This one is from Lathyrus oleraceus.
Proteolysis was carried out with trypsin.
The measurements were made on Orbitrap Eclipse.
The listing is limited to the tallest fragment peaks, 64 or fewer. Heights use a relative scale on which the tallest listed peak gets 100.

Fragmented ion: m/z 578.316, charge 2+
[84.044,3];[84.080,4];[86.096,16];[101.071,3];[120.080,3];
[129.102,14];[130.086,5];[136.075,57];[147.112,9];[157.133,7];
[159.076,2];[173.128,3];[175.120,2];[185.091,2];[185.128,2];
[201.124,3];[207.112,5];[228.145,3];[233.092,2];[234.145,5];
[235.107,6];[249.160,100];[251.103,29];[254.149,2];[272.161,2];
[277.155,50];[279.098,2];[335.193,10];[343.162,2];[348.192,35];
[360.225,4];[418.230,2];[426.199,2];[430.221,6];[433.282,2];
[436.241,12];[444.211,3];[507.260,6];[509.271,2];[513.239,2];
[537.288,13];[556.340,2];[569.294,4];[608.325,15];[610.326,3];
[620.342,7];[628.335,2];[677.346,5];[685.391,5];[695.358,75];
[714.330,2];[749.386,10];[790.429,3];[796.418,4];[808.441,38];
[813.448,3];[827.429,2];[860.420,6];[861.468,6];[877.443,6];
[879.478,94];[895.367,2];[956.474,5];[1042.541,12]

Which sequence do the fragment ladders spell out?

Given a precursor m/z of 578.316 and a charge of 2+, the neutral mass equals 1154.617 Da.

y series, reading in from the C-terminus, initial value water plus a proton (19.018):
y1 147.112: +128.094 = K
y2 234.145: +87.033 = S
y3 335.193: +101.048 = T
y4 436.241: +101.048 = T
y5 537.288: +101.047 = T
y6 608.325: +71.037 = A
y7 695.358: +87.033 = S
y8 808.441: +113.083 = L/I
y9 879.478: +71.037 = A
y10 1042.541: +163.063 = Y
From the last y ion to the whole peptide (MH+): 113.08 = L/I

The b ions, taken from the N-terminus, build up from a proton (1.007):
b2 277.155: +276.148 = possibly L/I + Y (order not shown)
b3 348.192: +71.037 = A

Peptide: LYAISATTTSK | calculated mass: 1154.618 Da. Caveat: nothing in these steps tells L from I.

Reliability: 0.99
Peaks accounted for: 147.112 is y1 | 234.145 is y2 | 335.193 is y3 | 436.241 is y4 | 537.288 is y5 | 608.325 is y6 | 695.358 is y7 | 808.441 is y8 | 879.478 is y9 | 1042.541 is y10 | 277.155 is b2 | 348.192 is b3 | 129.102 is y1-H2O | 130.086 is y1-NH3 | 418.230 is y4-H2O | 677.346 is y7-H2O | 790.429 is y8-H2O | 861.468 is y9-H2O | 249.160 is a2 | 157.133 is internal AI-CO | 159.076 is internal SA | 173.128 is internal IS-CO | 185.128 is internal AI | 201.124 is internal IS | 207.112 is internal YA-CO | 235.107 is internal YA | 254.149 is internal AIS-H2O | 272.161 is internal AIS | 84.080 is immonium K-NH3 | 86.096 is immonium L/I | 136.075 is immonium Y